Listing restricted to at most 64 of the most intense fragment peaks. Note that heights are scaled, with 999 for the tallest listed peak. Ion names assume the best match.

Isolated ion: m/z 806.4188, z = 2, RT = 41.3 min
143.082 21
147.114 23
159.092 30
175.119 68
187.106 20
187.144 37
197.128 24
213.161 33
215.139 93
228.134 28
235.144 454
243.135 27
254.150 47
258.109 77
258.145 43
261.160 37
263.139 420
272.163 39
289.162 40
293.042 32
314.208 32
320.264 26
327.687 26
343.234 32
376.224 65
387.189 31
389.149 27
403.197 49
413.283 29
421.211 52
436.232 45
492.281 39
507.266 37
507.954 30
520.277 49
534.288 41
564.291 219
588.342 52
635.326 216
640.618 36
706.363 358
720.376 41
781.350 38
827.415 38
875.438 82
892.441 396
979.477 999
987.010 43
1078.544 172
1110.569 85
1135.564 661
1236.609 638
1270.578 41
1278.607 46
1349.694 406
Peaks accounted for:
143.082 → int(AA)
159.092 → immonium W
175.119 → y1+
187.106 → int(VS)
187.144 → int(LT-CO)
197.128 → int(LT-H2O)
213.161 → int(VL)
215.139 → int(LT)
235.144 → a2+
254.150 → int(LTG-H2O)
258.145 → int(TGV)
263.139 → b2+
272.163 → int(LTG)
289.162 → y2+
314.208 → int(VLT)
376.224 → b3+
436.232 → y3+
507.266 → y4+
534.288 → b5+
564.291 → y5+
635.326 → y6+
706.363 → y7+
892.441 → y8+
979.477 → y9+
1078.544 → y10+
1135.564 → y11+
1236.609 → y12+
1349.694 → y13+
What it could be:
- YVLTGVSWAAGAFNR 0.99
Modified residues: none
Calculated monoisotopic mass: 1610.8205 Da
Precursor mass error: +1.6 ppm
Share of listed intensity explained: 84%
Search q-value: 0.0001

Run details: The biological source of the sample is Arabidopsis thaliana. Experimental condition: strain: PSB-D; material: cell suspension culture. Protease: trypsin. Which instrument? Q Exactive.